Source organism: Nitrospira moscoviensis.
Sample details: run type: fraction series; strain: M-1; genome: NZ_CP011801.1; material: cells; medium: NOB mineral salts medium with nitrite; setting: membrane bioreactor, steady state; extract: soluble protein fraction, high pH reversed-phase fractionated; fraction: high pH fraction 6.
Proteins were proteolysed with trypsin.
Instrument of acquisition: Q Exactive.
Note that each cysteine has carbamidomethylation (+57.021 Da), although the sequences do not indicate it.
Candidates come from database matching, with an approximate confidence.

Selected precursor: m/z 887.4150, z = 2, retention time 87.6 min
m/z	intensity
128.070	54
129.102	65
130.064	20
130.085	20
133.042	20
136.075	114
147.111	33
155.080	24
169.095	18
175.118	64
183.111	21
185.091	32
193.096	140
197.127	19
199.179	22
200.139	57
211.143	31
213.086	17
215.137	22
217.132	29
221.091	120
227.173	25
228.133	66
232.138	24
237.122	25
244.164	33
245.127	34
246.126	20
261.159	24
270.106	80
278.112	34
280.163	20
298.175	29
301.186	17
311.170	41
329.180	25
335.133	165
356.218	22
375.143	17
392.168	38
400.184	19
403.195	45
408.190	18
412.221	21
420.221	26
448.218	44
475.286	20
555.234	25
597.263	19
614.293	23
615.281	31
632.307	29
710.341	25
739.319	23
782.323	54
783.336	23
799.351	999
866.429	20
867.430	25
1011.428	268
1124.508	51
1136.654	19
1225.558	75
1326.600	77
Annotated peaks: imm. C(cam) = 133.042; imm. Y = 136.075; y1 = 175.118; internal-PD-CO = 185.091; a2 = 193.096; internal-LT-H2O = 197.127; internal-NL-CO = 200.139; internal-LP = 211.143; internal-PD = 213.086; internal-LT = 215.137; internal-PF-CO = 217.132; b2 = 221.091; internal-NL = 228.133; y2 = 232.138; internal-PF = 245.127; internal-YN = 278.112; internal-NLT-H2O = 311.170; internal-NLT = 329.180; b3 = 335.133; y3-NH3 = 375.143; y3 = 392.168; internal-PFY = 408.190; a4 = 420.221; b4 = 448.218; y4 = 555.234; b6-H2O = 632.307; y6-NH3 = 782.323; y6 = 799.351; y8 = 1011.428; y9 = 1124.508; y10 = 1225.558; y11 = 1326.600
Peptide: GYNLTTLPDPFYCGR (high)
Elemental formula: C80H116N20O24S
Precursor error: -2.1 ppm
Matched intensity: 76%
Source protein: Uncharacterized protein (NITMOv2_3986, A0A0K2GHD6)
Position in protein: 48-62
Taxon: Nitrospira moscoviensis
Order not shown by the fragments: G1-Y2, P8-D9, P10-F11